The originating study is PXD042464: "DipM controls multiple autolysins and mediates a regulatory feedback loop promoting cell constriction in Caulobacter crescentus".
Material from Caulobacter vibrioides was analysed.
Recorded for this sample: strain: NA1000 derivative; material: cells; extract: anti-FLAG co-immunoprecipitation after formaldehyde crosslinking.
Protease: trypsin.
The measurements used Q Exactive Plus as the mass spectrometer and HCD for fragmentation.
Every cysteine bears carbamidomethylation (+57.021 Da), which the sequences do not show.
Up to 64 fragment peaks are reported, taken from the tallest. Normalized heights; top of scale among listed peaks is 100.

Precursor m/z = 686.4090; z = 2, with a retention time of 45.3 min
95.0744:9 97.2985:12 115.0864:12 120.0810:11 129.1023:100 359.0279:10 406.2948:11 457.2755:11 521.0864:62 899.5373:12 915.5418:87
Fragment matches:
120.0810  imm. F
457.2755  b5
915.5418  y9
Ranked matches:
* KASGLPVAVGFGIR (low)
Observed mass: 1370.803 Da